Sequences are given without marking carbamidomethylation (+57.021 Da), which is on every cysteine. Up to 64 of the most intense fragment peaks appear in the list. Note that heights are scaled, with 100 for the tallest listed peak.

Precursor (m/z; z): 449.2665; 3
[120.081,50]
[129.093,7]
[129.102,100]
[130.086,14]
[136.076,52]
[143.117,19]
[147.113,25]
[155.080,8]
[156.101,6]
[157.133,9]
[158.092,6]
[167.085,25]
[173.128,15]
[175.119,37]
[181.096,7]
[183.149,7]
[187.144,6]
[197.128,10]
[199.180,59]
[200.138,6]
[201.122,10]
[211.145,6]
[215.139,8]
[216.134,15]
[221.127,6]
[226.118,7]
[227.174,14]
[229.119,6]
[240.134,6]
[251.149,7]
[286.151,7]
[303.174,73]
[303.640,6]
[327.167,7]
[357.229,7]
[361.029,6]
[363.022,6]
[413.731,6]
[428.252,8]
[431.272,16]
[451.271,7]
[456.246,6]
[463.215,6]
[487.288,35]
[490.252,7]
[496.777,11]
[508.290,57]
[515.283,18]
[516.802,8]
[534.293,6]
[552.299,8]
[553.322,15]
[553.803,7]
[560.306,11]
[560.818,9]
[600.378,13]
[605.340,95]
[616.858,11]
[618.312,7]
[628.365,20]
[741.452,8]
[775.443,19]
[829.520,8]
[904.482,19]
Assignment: IISKEGIPGLYR
Estimated confidence: 0.99
Mods: none
Molecular formula: C62H104N16O17
Monoisotopic mass: 1344.7765 Da
Error: +0.8 ppm
Share of listed intensity explained: 51%
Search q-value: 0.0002
Protein: Mitochondrial adenyl nucleotide antiporter SLC25A24 (SLC25A24, Q6NUK1)
Organism: Homo sapiens
Precursor neutral mass: 1344.778 Da
Stretches of unproven order: L10-Y11
Fragment matches:
y1: 175.119
y3: 451.271
y4: 508.290
y5: 605.340
y5^2+: 303.174
y7: 775.443
y8: 904.482
y9^2+: 516.802
y10^2+: 560.306
y11^2+: 616.858
b2: 227.174
b6: 628.365
b7: 741.452
y1-NH3: 158.092
a2: 199.180
int. PG: 155.080
int. IS-CO: 173.128
int. IP-CO: 183.149
int. IS: 201.122
int. IP: 211.145
int. SK: 216.134
int. KEGI: 428.252
Y immonium: 136.076

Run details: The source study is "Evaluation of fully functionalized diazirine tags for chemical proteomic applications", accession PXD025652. The sample under study is from Homo sapiens. The digestion used trypsin. Tandem mass spectra were obtained on Orbitrap Fusion Lumos by means of HCD fragmentation.